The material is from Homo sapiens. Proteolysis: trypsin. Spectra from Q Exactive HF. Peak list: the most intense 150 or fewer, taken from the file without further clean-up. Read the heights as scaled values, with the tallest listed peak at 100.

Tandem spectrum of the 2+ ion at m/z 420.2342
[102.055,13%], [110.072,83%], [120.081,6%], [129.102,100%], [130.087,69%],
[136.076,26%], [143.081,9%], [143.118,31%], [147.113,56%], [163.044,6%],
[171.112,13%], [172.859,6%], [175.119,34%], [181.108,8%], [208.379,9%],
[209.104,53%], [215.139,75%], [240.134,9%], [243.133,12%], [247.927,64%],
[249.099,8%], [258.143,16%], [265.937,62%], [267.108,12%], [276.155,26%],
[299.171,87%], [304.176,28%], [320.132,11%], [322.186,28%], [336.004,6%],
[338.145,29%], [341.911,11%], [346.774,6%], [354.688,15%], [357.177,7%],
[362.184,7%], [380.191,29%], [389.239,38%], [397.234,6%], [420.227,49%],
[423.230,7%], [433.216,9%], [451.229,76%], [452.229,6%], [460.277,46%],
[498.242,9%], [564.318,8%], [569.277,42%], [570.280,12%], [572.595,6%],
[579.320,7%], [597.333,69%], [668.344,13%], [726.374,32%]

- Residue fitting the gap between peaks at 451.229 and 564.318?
  The gap equals 113.089 and corresponds to leucine or isoleucine (L/I), which has a residue mass of 113.084.

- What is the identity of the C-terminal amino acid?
  Lysine, K.

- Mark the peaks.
  m/z 147.113: y1
m/z 276.155: y2
m/z 389.239: y3
m/z 460.277: y4
m/z 597.333: y5
m/z 299.171: y5^2
m/z 726.374: y6
m/z 243.133: b2
m/z 380.191: b3
m/z 451.229: b4
m/z 564.318: b5
m/z 129.102: y1-18
m/z 130.087: y1-17
m/z 258.143: y2-18
m/z 579.320: y5-18
m/z 354.688: y6-18^2
m/z 362.184: b3-18
m/z 433.216: b4-18
m/z 215.139: a2
m/z 181.108: internal HA-28
m/z 209.104: internal HA
m/z 249.099: internal EH-18
m/z 267.108: internal EH
m/z 320.132: internal EHA-18
m/z 322.186: internal HAL
m/z 338.145: internal EHA
m/z 102.055: immonium E
m/z 110.072: immonium H
m/z 452.229: b4 13C

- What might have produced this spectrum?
  LEHALEK
How sure: 99%

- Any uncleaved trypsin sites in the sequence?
  The peptide contains none.

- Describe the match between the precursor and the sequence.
  The error is -1.2 ppm relative to the theoretical m/z of 420.2347.

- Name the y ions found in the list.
  y1, y2, y3, y4, y5 and y6.